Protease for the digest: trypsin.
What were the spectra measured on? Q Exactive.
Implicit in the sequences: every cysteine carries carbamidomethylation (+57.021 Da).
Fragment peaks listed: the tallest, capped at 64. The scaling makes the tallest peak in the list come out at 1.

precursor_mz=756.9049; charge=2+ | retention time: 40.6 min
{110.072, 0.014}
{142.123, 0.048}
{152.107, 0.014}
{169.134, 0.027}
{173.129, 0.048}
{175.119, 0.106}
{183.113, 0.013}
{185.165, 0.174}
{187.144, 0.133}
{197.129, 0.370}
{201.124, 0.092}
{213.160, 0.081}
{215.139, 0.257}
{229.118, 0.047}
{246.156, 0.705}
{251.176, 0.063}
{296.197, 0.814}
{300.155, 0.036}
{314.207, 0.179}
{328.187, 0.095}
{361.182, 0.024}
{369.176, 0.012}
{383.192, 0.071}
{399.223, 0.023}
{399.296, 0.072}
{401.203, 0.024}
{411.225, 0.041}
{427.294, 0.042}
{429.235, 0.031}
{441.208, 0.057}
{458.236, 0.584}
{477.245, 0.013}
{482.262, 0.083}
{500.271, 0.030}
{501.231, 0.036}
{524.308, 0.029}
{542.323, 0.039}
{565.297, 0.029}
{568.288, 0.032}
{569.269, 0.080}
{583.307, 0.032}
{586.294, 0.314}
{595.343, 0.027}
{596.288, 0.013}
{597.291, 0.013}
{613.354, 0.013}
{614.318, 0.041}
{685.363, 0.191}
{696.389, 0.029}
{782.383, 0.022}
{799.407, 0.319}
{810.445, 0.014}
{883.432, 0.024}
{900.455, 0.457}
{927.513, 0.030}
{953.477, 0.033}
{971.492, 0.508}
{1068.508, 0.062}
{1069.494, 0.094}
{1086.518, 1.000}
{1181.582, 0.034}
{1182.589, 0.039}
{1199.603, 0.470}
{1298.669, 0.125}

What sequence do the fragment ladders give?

The precursor m/z of 756.9049 at charge 2+ translates to a neutral mass of 1511.795 Da.

y series, reading in from the C-terminus, initial value water plus a proton (19.018):
y1 175.119: +156.101 = R
y2 246.156: +71.037 = A
y3 361.182: +115.026 = D
y4 458.236: +97.054 = P
y5 586.294: +128.058 = Q
y6 685.363: +99.069 = V
y7 799.407: +114.044 = N
y8 900.455: +101.048 = T
y9 971.492: +71.037 = A
y10 1086.518: +115.026 = D
y11 1199.603: +113.085 = L/I
y12 1298.669: +99.066 = V
From the end of the y ladder to the whole peptide (MH+): 214.13 = a gap that could be L/I + T

b ions: N-terminus first, starting mass one proton (1.007):
b2 215.139: +214.132 = a gap that could be L/I + T
b3 314.207: +99.068 = V
b4 427.294: +113.087 = L/I
b5 542.323: +115.029 = D
b6 613.354: +71.031 = A
b? 927.513: +314.159 = a gap that could be K + W

Reading, N- to C-terminus: [214.132 Da]VLDATNVQPDAR (unresolved stretches are given as masses). Read L as L or I.

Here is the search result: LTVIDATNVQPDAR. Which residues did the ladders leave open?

214.132 Da is LT, whose residues add up to 214.132.
Whole peptide: calculated 1511.794 Da, measured 1511.795.

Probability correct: 0.99
Peak assignments:
175.119,y1 +R
246.156,y2 +A
361.182,y3 +D
458.236,y4 +P
586.294,y5 +Q
685.363,y6 +V
799.407,y7 +N
900.455,y8 +T
971.492,y9 +A
1086.518,y10 +D
1199.603,y11 +I
1298.669,y12 +V
215.139,b2 +LT
314.207,b3 +V
427.294,b4 +I
542.323,b5 +D
613.354,b6 +A
927.513,b9 +TNV
441.208,y4-NH3
568.288,y5-H2O
569.269,y5-NH3
782.383,y7-NH3
883.432,y8-NH3
953.477,y9-H2O
477.245,y9-H2O 2+
1068.508,y10-H2O
1069.494,y10-NH3
1181.582,y11-H2O
197.129,b2-H2O
296.197,b3-H2O
524.308,b5-H2O
595.343,b6-H2O
696.389,b7-H2O
187.144,a2
399.296,a4
173.129,int(TV-CO)
183.113,int(TV-H2O)
185.165,int(VI-CO)
201.124,int(TV)
213.160,int(VI)
229.118,int(ID)
300.155,int(IDA)
328.187,int(VID)
399.223,int(VIDA)
401.203,int(IDAT)
429.235,int(TVID)
1182.589,y11-H2O iso1